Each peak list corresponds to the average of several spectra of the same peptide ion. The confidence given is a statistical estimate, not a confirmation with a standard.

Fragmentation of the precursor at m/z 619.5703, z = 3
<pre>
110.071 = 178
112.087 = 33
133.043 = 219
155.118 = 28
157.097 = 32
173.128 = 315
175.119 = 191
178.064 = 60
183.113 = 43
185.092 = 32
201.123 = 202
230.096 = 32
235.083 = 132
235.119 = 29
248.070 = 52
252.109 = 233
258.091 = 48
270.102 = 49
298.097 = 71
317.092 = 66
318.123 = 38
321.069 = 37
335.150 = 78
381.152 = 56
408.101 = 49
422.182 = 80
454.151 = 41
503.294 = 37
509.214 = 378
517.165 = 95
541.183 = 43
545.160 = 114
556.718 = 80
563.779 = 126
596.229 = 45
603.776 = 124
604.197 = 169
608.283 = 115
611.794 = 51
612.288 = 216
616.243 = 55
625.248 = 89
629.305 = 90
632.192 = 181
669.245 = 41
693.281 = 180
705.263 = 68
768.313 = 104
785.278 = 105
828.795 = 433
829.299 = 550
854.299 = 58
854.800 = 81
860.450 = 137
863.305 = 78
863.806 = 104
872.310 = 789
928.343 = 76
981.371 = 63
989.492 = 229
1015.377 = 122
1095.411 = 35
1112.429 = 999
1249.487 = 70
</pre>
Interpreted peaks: 175.119 is y1 +R | 335.150 is y2 +C(+57.02) | 422.182 is y3 +S | 509.214 is y4 +S | 608.283 is y5 +V | 768.313 is y6 +C(+57.02) | 928.343 is y7 +C(+57.02) | 1015.377 is y8 +S | 1112.429 is y9 +P | 556.718 is y9^2+ | 1249.487 is y10 +H | 625.248 is y10^2+ | 705.263 is y11^2+ +C(+57.02) | 785.278 is y12^2+ +C(+57.02) | 828.795 is y13^2+ +S | 872.310 is y14^2+ +S | 201.123 is b2 +IS | 318.123 is y2-NH3 | 1095.411 is y9-NH3 | 616.243 is y10-H2O^2+ | 863.305 is y14-H2O^2+ | 183.113 is b2-H2O | 173.128 is a2 | 157.097 is internal PS-CO | 185.092 is internal PS | 235.119 is internal HP | 248.070 is internal SC(+57.02) | 270.102 is internal C(+57.02)H-CO | 298.097 is internal C(+57.02)H | 321.069 is internal C(+57.02)C(+57.02) | 408.101 is internal SC(+57.02)C(+57.02) | 545.160 is internal SC(+57.02)C(+57.02)H | 110.071 is imm H | 112.087 is imm R-NH3 | 133.043 is imm C(cam) | 829.299 is y13^2+ 13C | 863.806 is y14-H2O^2+ 13C
Possible sequences:
  ISSC(+57.02)C(+57.02)HPSC(+57.02)C(+57.02)VSSC(+57.02)R [0.99]
Chemical formula: C68H113N25O26S5
Monoisotopic mass: 1855.6892 Da
Protein match: Keratin-associated protein 4-3 (KRTAP4-3, Q9BYR4)
Location: 156-170
Species: Homo sapiens
Residues the ladder does not order: none

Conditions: The origin of the sample is Homo sapiens. Spectra were acquired by HCD fragmentation.